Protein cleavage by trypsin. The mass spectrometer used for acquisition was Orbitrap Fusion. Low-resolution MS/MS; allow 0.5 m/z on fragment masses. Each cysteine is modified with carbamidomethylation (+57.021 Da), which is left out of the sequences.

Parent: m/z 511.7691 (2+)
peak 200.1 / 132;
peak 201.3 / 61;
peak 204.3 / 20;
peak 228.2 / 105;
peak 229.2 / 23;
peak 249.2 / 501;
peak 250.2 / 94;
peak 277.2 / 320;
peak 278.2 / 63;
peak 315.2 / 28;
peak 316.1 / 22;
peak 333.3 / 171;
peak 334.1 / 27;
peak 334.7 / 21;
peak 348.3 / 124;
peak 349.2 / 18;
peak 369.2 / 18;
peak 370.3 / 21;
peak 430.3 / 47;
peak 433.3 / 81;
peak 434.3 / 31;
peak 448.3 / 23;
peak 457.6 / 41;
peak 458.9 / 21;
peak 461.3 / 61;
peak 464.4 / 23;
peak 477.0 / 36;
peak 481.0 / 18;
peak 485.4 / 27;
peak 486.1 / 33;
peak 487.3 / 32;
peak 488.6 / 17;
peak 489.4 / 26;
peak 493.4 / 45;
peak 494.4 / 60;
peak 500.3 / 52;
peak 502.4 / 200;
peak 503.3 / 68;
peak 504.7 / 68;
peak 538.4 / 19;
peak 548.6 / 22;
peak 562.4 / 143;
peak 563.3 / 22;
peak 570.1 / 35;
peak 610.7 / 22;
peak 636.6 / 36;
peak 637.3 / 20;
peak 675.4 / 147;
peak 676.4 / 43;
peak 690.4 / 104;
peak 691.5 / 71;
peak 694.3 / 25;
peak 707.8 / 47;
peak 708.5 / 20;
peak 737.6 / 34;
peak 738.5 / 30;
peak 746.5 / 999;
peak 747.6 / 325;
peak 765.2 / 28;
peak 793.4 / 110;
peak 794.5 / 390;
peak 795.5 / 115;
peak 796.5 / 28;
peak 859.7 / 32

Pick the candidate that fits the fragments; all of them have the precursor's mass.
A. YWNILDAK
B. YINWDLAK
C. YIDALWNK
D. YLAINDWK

D (YLAINDWK).

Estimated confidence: 99%
Fragment ions: 249.2: a_2, 277.2: b_2, 315.2: y_2-H2O, 333.3: y_2, 348.3: b_3, 433.3: a_4, 448.3: y_3, 461.3: b_4, 562.4: y_4, 563.3: y_4 M+1, 675.4: y_5, 676.4: y_5 M+1, 690.4: b_6, 746.5: y_6, 747.6: y_6 M+1